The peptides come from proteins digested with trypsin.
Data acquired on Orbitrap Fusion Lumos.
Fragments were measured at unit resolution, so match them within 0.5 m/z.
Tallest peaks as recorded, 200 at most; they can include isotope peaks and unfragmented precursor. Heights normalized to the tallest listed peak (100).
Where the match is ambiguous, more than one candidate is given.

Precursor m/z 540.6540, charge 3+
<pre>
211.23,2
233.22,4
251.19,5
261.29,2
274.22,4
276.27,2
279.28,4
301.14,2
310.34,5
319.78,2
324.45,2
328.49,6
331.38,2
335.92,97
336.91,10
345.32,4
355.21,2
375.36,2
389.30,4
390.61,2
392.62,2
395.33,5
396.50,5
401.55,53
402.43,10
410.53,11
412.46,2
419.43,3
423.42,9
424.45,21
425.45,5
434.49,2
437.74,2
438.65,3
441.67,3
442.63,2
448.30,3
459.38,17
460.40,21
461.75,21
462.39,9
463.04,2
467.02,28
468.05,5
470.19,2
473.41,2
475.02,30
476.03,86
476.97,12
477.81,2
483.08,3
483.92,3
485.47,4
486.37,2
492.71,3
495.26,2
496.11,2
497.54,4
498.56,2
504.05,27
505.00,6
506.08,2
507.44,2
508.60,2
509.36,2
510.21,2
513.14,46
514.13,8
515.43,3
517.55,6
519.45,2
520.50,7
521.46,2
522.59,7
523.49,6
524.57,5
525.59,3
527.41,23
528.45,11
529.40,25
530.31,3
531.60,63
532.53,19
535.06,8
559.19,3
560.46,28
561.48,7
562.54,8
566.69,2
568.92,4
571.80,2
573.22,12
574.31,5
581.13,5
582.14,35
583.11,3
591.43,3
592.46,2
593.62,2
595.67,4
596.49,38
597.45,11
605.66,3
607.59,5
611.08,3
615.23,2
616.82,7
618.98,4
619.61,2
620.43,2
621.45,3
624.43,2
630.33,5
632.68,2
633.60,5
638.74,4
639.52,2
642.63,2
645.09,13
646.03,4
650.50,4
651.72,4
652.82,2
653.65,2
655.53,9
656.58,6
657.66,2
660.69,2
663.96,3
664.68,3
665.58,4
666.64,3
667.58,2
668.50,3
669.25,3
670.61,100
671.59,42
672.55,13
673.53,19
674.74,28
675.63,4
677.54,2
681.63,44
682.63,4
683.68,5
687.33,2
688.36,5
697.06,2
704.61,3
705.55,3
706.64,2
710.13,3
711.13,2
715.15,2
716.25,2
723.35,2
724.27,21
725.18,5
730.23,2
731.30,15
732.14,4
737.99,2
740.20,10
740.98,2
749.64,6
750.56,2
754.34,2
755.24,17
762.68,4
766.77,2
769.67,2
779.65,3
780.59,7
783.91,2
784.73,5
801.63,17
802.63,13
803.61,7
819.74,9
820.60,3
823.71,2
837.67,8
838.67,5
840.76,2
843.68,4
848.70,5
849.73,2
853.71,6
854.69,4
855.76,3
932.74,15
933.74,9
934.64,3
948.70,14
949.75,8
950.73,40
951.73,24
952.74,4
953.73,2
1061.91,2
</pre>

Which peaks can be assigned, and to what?
276.27 -> y(2)+, 460.40 -> y(4)+, 670.61 -> y(6)+, 335.92 -> y(6)++, 840.76 -> y(8)+, 513.14 -> y(10)++, 562.54 -> y(11)++, 596.49 -> b(6)+, 780.59 -> b(8)+, 837.67 -> b(9)+, 950.73 -> b(10)+, 476.03 -> b(10)++, 410.53 -> b(9)-H2O++, 467.02 -> b(10)-H2O++, 535.06 -> parent-H2O+++, 597.45 -> b(6)+ isotope, 671.59 -> y(6)+ isotope, 838.67 -> b(9)+ isotope, 951.73 -> b(10)+ isotope

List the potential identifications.
1. GDKPVVPSGLPIALTR (0.99)

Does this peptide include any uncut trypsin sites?
None present.